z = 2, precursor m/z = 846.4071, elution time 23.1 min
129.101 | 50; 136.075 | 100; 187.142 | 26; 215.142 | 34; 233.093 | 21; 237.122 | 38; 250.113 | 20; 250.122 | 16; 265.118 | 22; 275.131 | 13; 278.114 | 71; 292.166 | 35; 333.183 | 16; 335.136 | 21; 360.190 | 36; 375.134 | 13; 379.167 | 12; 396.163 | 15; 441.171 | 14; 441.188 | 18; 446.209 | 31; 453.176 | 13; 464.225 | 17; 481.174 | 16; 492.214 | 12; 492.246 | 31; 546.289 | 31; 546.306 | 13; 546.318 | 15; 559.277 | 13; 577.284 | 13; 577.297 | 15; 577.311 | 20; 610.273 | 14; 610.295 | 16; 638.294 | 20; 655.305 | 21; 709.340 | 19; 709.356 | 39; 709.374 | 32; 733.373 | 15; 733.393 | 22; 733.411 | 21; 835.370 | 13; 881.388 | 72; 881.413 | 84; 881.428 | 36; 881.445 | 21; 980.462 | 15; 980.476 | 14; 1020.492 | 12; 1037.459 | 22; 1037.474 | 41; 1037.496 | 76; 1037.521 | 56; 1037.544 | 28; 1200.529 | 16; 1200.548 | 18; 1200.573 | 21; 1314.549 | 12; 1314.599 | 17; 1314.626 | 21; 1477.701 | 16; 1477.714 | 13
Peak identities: {"y5": 546.289, "y6 +Y": 709.356, "y8 +GD": 881.388, "y8^2": 441.188, "y9 +V": 980.462, "y10 +G": 1037.496, "y11 +Y": 1200.548, "y12 +N": 1314.599, "y13 +Y": 1477.701, "b2 +LT": 215.142, "b4 +YN": 492.246, "b5 +Y": 655.305, "y10-NH3": 1020.492, "b3-H2O": 360.190, "b5-NH3": 638.294, "a2": 187.142, "internal NYG": 335.136, "internal TYN": 379.167, "internal YNY": 441.171, "imm Y": 136.075}
Potential peptides:
- LTYNYGVGDYKLGND | 99%
Modifications: none | Theoretical neutral mass: 1690.7839 Da | Backbone bonds with an ion: 8 of 14 | Protein: Glyoxalase domain-containing protein 4 (GLOD4, Q9HC38) | Precursor neutral mass: 1690.800 Da | Stretches of unproven order: L1-T2, G8-D9, K11-D15

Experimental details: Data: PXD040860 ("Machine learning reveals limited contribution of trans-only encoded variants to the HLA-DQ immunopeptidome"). The sample was obtained from Homo sapiens. Conditions of this sample: run type: fraction series; strain: IHW09063; material: HLA-homozygous B lymphoblastoid cells; medium: RPMI with 15% fetal bovine serum and sodium pyruvate; extract: HLA-DQ-bound peptides (SPVL3 antibody affinity eluate); fraction: RP-HPLC fraction 21. The workflow contained no protease digestion step. Source instrument: TripleTOF 5600.